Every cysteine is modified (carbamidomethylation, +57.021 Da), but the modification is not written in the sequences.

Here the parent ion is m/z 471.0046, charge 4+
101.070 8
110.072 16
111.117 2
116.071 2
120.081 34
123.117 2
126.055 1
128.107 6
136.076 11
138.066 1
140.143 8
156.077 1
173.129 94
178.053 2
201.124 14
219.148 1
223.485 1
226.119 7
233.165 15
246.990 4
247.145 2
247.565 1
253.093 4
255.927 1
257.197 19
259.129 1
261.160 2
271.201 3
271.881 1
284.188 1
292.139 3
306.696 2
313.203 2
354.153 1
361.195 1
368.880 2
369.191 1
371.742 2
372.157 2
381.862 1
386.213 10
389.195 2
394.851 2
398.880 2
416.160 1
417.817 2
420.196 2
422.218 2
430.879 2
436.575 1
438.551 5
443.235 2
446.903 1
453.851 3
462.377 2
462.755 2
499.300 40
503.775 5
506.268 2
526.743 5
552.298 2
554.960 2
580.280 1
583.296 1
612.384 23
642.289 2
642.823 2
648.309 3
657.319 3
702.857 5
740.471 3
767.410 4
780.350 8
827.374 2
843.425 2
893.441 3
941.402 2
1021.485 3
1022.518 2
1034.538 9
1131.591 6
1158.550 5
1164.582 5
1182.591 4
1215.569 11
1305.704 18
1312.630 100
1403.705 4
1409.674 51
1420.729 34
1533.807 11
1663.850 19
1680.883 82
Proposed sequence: TVFLDHENANKILNRP (confidence 99%)
Precursor error: -0.6 ppm | Matched intensity: 54% | Bonds covered: 9 of 15 | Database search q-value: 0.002 | Source protein: Coagulation factor IX (F9, P00740) | Protein positions: 29-44 | Species: Homo sapiens | Observed mass: 1879.989 Da | Residues the ladder does not order: T1-V2, H6-N10, N14-R15
Matched peaks: a2 = 173.129 | y14 = 1680.883 | y4 = 499.300 | F immonium = 120.081 | y12 = 1420.729 | y5 = 612.384 | y14-NH3 = 1663.850 | y11 = 1305.704 | H immonium = 110.072 | internal FL-CO = 233.165 | b2 = 201.124 | y13 = 1533.807 | y3 = 386.213 | y12-NH3 = 1403.705 | y13^2+ = 767.410 | internal DH = 253.093 | y6 = 740.471 | internal FL = 261.160 | y5^2+ = 306.696 | y1 = 116.071 | internal VF = 247.145 | y3-NH3 = 369.191 | internal VF-CO = 219.148

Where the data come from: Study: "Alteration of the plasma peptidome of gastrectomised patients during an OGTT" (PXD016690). The biological source of the sample is Homo sapiens. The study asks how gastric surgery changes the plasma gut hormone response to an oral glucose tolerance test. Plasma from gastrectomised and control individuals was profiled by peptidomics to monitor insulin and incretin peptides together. The sample: material: blood plasma; extract: acetonitrile precipitation and HLB solid-phase extraction (peptides). Digestion protocol: none (no protease). Spectrometer: Q Exactive.